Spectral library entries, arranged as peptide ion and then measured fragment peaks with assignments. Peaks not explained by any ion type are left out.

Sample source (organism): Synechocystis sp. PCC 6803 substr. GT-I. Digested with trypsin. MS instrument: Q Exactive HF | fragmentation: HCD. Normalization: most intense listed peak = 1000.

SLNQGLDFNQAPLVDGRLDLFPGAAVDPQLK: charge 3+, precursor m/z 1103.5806
243.11,153 "internal-NQ"
260.20,64 "y2"
300.13,62 "internal-NQG"
315.17,68 "b3"
339.20,56 "internal-PQL"
443.23,73 "b4"
482.24,43 "b5-H2O"
485.31,1000 "y4"
498.28,49 "y10++"
500.25,62 "b5"
511.25,88 "internal-PGAAVD"
596.30,57 "b6-NH3"
600.33,90 "y5"
699.40,43 "y6"
770.44,45 "y7"
848.97,117 "y16++"
906.49,115 "y17++"
906.99,150 "y17++ M+1"
956.02,51 "y18++"
995.55,359 "y10"
1061.09,516 "y20++"
1096.61,219 "y21++"
1100.50,59 "b10-NH3"
1142.62,73 "y11"
1152.13,60 "y22-NH3++"
1160.64,86 "y22++"
1171.55,57 "b11-NH3"
1188.57,59 "b11"
1217.66,201 "y23++"
1255.70,57 "y12"
1291.19,168 "y24++"
1348.70,264 "y25++"
1405.25,69 "y26++"
1433.76,174 "y27++"
1696.94,63 "y16"
Estimated probability: 99%